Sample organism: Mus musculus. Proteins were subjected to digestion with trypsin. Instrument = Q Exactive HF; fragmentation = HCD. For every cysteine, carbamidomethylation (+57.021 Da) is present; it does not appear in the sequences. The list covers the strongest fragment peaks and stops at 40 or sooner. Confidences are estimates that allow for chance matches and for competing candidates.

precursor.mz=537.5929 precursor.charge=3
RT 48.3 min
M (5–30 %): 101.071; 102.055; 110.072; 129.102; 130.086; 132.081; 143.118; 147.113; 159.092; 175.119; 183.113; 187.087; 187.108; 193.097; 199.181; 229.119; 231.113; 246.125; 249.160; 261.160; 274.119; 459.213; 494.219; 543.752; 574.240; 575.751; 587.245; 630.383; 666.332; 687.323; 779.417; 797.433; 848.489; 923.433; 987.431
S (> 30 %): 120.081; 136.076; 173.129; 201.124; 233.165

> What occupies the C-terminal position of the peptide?
Arginine, symbol R.

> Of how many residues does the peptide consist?
13 residues in total.

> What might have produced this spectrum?
- FLSLYGDQLDM[Oxidation]HR	confident, 99%

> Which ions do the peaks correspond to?
Imm-Q 101.071
Imm-H 110.072
Imm-F 120.081
Imm-Y 136.076
internal LS-CO 173.129
y1 175.119
internal LS-H2O 183.113
internal LS 201.124
internal LD 229.119
a2 233.165
b2 261.160
y3 459.213
y8²⁺ 494.219
y9-CH4SO²⁺ 543.752
y4 574.240
y9²⁺ 575.751
y5 687.323
y8-CH4SO 923.433
y8 987.431